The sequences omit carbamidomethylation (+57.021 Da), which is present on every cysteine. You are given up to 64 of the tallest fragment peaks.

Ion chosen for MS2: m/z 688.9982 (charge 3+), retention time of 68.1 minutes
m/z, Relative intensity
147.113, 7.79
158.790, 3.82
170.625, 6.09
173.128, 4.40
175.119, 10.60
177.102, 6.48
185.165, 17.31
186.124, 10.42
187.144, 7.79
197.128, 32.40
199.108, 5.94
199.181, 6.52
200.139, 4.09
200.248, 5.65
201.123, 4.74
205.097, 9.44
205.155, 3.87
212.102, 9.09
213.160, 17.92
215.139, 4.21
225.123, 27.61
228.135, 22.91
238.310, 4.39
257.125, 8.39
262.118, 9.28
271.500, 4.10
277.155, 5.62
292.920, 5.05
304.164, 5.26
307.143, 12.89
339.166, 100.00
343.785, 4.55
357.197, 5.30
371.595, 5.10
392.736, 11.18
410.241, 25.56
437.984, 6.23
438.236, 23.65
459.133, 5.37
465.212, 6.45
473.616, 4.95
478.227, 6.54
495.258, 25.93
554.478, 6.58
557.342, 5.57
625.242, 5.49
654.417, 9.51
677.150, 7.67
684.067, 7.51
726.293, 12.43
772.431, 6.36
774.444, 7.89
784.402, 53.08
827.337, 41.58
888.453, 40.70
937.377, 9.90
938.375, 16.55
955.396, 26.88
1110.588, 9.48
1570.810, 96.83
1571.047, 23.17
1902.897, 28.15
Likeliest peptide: [Gln->pyro-Glu]-QLNVGFVQQIQTTCSACK [0.99]
Mods: cyclisation to pyroglutamate on the N-terminus; Molecular formula: C87H141N25O29S2; Explained intensity: 43%; Bond coverage: 11 of 17; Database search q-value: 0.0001; From protein: Putative hsp40, subfamily A, members 1,2,4 (G4V805); Position in protein: 164-181; Taxon: Schistosoma mansoni; Measured neutral mass: 2063.973 Da; Residues whose order the peaks leave open: Q1-L2, F6-I10, S15-A16
Ion assignments: y_1 at 147.113, a_2 at 197.128, b_2 at 225.123, VGF internal at 304.164, y_2 at 307.143, b_3 at 339.166, a_4 at 410.241, b_4 at 438.236, y_4 at 465.212, b_5-NH3 at 478.227, b_5 at 495.258, y_5 at 625.242, y_6 at 726.293, y_7 at 827.337, y_8-H2O at 937.377, y_8-NH3 at 938.375, y_8 at 955.396, b_10 at 1110.588

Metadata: Species sampled: Schistosoma mansoni. Conditions of this sample: material: esophageal fragment; time: adult, 45 days after mouse infection. Digestion of the proteins employed trypsin.